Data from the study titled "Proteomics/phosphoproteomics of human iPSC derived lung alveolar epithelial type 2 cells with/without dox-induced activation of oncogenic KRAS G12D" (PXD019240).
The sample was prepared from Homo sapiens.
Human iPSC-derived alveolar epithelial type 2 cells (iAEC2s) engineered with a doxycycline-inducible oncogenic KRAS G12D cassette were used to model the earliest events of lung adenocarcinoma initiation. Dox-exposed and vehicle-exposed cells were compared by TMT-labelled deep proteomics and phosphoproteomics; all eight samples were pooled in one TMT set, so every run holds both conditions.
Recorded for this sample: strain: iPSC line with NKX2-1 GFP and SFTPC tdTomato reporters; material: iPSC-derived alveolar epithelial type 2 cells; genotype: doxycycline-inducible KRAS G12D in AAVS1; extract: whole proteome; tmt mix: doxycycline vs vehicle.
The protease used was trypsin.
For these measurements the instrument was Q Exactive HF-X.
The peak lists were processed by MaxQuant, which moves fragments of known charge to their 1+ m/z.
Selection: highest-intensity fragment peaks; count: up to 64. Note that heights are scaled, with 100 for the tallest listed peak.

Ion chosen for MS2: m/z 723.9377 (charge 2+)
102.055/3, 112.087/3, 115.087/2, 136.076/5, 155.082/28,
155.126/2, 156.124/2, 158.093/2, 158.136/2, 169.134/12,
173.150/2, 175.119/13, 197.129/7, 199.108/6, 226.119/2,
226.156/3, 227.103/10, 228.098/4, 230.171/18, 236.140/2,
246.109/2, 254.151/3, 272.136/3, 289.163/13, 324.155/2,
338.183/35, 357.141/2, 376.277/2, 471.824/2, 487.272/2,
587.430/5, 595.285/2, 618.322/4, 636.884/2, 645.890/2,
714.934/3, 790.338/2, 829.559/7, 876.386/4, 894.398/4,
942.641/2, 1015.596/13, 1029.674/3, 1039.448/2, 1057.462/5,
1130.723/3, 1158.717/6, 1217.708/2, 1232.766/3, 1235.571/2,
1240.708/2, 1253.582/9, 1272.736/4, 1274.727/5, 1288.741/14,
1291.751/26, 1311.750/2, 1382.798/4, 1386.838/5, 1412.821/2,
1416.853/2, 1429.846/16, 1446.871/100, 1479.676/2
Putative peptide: (+229.16)-K(+229.16)LELSENR [99%]
Mods: a TMT 6/10/11-plex tag on the N-terminus and a TMT 6/10/11-plex tag on K1
Chemical formula: C57[13C]8H113N15[15N]2O19
Calculated monoisotopic mass: 1445.8608 Da
Mass error: +0.1 ppm
Cleavages seen: 6 of 7
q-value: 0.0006
From protein: Acidic leucine-rich nuclear phosphoprotein 32 family member B (ANP32B, Q92688)
Assignments: imm(E) 102.055, imm(R-NH3) 112.087, y1-NH3 158.093, y1 175.119, tag ion 230.171, y2-NH3 272.136, y2 289.163, b4^2 471.824, b1 587.430, y5 618.322, b7^2 636.884, precursor-H2O^2 714.934, b3 829.559, b4 942.641, b5 1029.674, a6 1130.723, b6 1158.717, precursor 1446.871